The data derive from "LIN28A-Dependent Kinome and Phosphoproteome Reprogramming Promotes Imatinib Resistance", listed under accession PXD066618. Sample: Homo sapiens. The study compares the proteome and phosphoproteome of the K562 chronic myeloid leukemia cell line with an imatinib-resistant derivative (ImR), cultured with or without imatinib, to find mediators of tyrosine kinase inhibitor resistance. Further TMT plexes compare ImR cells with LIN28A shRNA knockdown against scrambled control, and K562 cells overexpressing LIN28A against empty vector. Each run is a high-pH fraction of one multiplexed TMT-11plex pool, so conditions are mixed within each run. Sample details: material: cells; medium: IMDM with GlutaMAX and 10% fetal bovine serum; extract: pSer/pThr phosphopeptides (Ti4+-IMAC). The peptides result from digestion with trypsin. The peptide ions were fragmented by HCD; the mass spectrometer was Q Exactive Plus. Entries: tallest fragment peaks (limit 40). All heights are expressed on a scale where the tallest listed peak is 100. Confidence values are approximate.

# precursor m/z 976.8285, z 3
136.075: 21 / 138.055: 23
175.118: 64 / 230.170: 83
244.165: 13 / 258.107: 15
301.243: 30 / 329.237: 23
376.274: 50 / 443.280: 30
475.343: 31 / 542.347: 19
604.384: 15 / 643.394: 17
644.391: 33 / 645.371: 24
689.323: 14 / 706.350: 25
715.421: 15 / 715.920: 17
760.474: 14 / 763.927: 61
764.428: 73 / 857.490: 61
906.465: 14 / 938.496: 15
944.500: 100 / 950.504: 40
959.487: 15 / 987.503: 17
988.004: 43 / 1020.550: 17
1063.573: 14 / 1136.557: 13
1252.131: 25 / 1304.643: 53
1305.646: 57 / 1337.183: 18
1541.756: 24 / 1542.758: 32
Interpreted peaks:
mz,ion
136.075,Imm-Y
175.118,y1
230.170,intact tag
301.243,a1
329.237,b1
443.280,b2
542.347,b3
643.394,b4
645.371,b9^2
689.323,y6-17
706.350,y6
763.927,b12-98^2
764.428,b12-98^2 M+1
857.490,b6
906.465,y8
987.503,y18-98^2
1020.550,b7
1136.557,y10
1304.643,y12
1305.646,y12 M+1
1541.756,y15-98
1542.758,y15-98 M+1
Proposed peptide: [TMT6plex]-VNVTVDYIRPAS[Phospho]PATETVPAFSER, probability 0.99
Modified residues: a TMT 6/10/11-plex tag on the N-terminus and phosphorylation on S12
Error: +0.1 ppm
Intensity explained: 61%
Source protein: Staphylococcal nuclease domain-containing protein 1 (SND1, Q7KZF4)
Protein positions: 415-438
Species: Homo sapiens
Neutral mass: 2927.464 Da